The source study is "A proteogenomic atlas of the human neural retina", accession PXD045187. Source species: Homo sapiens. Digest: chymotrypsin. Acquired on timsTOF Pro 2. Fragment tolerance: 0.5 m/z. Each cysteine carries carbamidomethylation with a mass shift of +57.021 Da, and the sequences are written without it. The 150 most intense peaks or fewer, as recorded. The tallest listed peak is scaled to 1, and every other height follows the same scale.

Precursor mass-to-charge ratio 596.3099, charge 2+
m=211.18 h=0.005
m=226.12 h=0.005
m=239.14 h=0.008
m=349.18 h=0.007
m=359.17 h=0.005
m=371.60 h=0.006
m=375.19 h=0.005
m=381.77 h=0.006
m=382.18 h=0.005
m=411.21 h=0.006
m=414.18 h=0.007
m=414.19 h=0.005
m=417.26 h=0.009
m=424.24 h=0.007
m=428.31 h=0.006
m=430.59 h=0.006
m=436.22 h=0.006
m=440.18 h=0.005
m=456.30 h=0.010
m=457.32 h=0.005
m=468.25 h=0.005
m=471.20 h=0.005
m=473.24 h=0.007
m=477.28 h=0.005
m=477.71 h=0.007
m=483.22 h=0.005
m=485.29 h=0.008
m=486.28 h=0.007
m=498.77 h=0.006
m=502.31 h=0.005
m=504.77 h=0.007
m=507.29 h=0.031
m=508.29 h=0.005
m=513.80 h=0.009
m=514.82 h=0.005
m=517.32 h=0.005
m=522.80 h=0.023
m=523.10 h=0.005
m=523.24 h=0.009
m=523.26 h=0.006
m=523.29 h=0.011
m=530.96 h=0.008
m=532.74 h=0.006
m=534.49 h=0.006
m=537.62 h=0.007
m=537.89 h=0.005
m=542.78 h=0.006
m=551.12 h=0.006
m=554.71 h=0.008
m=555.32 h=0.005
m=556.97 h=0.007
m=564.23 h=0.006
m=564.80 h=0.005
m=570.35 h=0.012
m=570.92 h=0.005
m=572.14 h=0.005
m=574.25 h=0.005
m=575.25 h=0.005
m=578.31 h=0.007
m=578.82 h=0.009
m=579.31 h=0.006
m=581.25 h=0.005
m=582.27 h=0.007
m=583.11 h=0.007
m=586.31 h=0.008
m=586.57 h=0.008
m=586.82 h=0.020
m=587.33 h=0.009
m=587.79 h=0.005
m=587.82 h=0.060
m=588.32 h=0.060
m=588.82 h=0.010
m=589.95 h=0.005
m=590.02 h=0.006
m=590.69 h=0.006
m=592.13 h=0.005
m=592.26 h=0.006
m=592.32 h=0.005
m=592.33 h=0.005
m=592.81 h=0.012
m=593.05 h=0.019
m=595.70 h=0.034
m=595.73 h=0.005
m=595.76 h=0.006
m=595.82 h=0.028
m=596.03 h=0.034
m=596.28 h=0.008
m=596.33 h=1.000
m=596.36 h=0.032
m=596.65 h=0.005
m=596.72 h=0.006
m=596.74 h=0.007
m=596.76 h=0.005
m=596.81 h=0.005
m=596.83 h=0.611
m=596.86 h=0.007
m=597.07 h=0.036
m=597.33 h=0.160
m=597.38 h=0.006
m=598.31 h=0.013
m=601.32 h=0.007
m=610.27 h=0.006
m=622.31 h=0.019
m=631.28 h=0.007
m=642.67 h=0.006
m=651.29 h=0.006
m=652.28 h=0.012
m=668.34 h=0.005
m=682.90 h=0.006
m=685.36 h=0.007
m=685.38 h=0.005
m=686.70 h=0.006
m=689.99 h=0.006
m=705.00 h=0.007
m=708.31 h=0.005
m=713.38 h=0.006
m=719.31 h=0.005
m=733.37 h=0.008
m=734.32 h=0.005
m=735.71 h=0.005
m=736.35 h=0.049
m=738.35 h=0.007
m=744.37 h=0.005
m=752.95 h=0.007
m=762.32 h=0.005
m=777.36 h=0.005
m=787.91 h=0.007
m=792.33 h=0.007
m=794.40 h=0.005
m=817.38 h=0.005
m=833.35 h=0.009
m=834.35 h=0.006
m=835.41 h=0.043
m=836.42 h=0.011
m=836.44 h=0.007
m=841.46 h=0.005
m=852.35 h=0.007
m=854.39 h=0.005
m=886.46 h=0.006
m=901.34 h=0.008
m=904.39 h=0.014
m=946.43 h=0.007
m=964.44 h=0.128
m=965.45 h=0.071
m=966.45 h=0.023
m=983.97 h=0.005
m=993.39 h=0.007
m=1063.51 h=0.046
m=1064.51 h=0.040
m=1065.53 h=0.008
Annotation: 507.29 y4, 622.31 y5 +D, 736.35 y6 +N, 835.41 y7 +V, 964.44 y8 +E, 1063.51 y9 +V, 456.30 b4, 570.35 b5 +N, 685.36 b6 +D, 841.46 b7 +R, 817.38 y7-H2O, 946.43 y8-H2O, 523.29 y9-H2O++, 211.18 b2-NH3, 668.34 b6-NH3, 428.31 a4, 508.29 y4 isotope, 836.42 y7 isotope, 965.45 y8 isotope
Best candidate: KVEVNDRQGF
Confidence: almost certain
Modifications: none | Formula: C51H82N16O17 | Monoisotopic mass: 1190.6044 Da | Precursor error: +0.7 ppm | Matched intensity: 14% | Backbone bonds with an ion: 7 of 9 | Taxon: Homo sapiens | Residues whose order the peaks leave open: Q8-F10